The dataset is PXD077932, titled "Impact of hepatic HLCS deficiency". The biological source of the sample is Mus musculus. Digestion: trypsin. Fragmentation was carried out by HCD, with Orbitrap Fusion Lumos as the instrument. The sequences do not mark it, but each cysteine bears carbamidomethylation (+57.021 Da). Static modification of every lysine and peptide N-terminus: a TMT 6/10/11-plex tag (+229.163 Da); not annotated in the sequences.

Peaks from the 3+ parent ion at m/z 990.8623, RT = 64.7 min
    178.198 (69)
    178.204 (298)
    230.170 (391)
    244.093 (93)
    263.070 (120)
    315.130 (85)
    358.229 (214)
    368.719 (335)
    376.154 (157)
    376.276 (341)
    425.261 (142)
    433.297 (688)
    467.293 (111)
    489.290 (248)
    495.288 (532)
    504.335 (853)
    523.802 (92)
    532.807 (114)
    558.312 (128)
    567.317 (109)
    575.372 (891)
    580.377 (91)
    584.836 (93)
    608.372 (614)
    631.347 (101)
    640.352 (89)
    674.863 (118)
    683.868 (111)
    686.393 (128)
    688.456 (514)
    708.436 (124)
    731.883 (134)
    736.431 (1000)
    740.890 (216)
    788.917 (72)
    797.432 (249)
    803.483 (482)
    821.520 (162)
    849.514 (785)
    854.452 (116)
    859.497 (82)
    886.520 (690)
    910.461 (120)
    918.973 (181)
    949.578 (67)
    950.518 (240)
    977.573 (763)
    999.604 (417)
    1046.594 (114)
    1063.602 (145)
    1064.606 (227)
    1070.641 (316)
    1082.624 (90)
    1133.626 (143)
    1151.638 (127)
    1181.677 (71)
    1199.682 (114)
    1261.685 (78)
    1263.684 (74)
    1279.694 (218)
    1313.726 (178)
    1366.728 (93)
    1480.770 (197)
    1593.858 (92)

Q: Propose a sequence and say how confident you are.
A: {"QHLQIQSSQSNLNEAIM[Oxidation]DLAAGK": "confident"}

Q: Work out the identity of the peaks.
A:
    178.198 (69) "?"
    178.204 (298) "?"
    230.170 (391) "whole tag"
    244.093 (93) "NE internal"
    263.070 (120) "M[Oxidation]D internal"
    315.130 (85) "NEA internal"
    358.229 (214) "b1"
    368.719 (335) "b4++"
    376.154 (157) "IM[Oxidation]D internal"
    376.276 (341) "y1"
    425.261 (142) "b5++"
    433.297 (688) "y2"
    467.293 (111) "a2"
    489.290 (248) "b6++"
    495.288 (532) "b2"
    504.335 (853) "y3"
    523.802 (92) "b7-H2O++"
    532.807 (114) "b7++"
    558.312 (128) "?"
    567.317 (109) "b8-H2O++"
    575.372 (891) "y4"
    580.377 (91) "a3"
    584.836 (93) "?"
    608.372 (614) "b3"
    631.347 (101) "b9-H2O++"
    640.352 (89) "b9++"
    674.863 (118) "b10-H2O++"
    683.868 (111) "b10++"
    686.393 (128) "?"
    688.456 (514) "y5"
    708.436 (124) "a4"
    731.883 (134) "b11-H2O++"
    736.431 (1000) "b4"
    740.890 (216) "b11++"
    788.917 (72) "b12-NH3++"
    797.432 (249) "b12++"
    803.483 (482) "y6"
    821.520 (162) "a5"
    849.514 (785) "b5"
    854.452 (116) "b13++"
    859.497 (82) "?"
    886.520 (690) "y7-CH4SO"
    910.461 (120) "?"
    918.973 (181) "b14++"
    949.578 (67) "a6"
    950.518 (240) "y7"
    977.573 (763) "b6"
    999.604 (417) "y8-CH4SO"
    1046.594 (114) "b7-H2O"
    1063.602 (145) "y8"
    1064.606 (227) "b7"
    1070.641 (316) "y9-CH4SO"
    1082.624 (90) "?"
    1133.626 (143) "b8-H2O"
    1151.638 (127) "b8"
    1181.677 (71) "?"
    1199.682 (114) "y10-CH4SO"
    1261.685 (78) "b9-H2O"
    1263.684 (74) "y10"
    1279.694 (218) "b9"
    1313.726 (178) "y11-CH4SO"
    1366.728 (93) "b10"
    1480.770 (197) "b11"
    1593.858 (92) "b12"